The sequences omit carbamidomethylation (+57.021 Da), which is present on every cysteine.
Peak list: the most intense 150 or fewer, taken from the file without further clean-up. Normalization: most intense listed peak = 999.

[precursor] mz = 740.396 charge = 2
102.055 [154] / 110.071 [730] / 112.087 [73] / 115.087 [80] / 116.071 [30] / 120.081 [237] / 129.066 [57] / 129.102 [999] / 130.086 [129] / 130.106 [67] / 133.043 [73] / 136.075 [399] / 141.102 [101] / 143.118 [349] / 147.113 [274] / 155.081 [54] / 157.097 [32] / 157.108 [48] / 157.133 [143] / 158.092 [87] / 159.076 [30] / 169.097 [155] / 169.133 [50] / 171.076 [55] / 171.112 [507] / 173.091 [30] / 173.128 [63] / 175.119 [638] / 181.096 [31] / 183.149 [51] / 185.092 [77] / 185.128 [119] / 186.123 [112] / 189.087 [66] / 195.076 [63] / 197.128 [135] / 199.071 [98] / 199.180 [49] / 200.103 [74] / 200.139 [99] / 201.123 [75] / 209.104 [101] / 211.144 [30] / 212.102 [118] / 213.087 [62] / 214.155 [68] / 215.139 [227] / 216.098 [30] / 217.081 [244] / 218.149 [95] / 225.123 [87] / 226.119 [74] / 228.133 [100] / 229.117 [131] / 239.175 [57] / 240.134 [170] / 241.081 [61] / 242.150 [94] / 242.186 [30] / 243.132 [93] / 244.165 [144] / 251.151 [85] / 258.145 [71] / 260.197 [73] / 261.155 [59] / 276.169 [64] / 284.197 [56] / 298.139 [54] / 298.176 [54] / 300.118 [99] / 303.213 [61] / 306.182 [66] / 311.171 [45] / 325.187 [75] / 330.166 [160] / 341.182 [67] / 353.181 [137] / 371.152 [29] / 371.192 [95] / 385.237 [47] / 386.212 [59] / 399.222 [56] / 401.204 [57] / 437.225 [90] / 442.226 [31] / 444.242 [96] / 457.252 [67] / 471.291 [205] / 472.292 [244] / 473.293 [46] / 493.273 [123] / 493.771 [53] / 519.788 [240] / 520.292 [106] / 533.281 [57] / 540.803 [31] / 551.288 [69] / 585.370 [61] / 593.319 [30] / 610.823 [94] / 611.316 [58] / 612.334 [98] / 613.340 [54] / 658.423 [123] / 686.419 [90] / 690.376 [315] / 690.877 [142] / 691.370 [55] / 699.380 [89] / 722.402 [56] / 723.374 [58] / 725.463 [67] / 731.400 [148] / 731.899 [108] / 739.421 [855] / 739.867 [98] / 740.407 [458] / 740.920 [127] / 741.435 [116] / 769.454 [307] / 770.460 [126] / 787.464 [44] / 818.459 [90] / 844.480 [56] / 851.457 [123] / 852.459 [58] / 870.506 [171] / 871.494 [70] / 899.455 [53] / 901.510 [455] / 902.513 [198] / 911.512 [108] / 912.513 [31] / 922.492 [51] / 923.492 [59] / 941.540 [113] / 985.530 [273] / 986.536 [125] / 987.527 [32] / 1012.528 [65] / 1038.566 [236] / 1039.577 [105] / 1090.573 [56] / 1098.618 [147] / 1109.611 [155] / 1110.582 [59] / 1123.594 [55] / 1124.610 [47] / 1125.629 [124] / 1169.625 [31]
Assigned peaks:
- 110.07: imm(H)
- 175.12: y1
- 901.51: y8
- 519.79: y9++
- 1038.57: y9
- 215.14: a2
- 902.51: y8 isotope
- 1109.61: y10
- 102.06: a1
- 731.40: precursor-H2O++
- 353.18: b3-H2O
- 658.42: y5
- 731.90: precursor-H2O++ isotope
- 520.29: y9++ isotope
- 1039.58: y9 isotope
- 371.19: b3
- 610.82: y11-NH3++
- 243.13: b2
- 158.09: y1-NH3
- 225.12: b2-H2O
- 112.09: imm(R-NH3)
- 303.21: y2
- 844.48: y7
- 157.11: y1-H2O
- 442.23: b4
First choice: ELQAHGADELLKR
P(correct): 0.99
Modifications: none
Calculated monoisotopic mass: 1478.7841 Da
Share of listed intensity explained: 24%
Protein match: Actin-related protein 2/3 complex subunit 2 (ARPC2, O15144)
Position in protein: 66-78
Organism: Homo sapiens
Residues the ladder does not order: E1-L2, A7-D8, E9-L11

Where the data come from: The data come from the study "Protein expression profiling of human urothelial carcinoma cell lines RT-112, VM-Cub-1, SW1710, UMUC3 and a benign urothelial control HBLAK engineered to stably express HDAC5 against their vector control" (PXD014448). Sample species: Homo sapiens. Recorded for this sample: strain: UM-UC-3; material: cultured cells; genotype: HDAC5 overexpression (lentiviral); health: urothelial carcinoma; medium: DMEM GlutaMAX with 10% fetal calf serum. Proteolytic enzyme: trypsin. The measurements used Q Exactive as the mass spectrometer and HCD for fragmentation.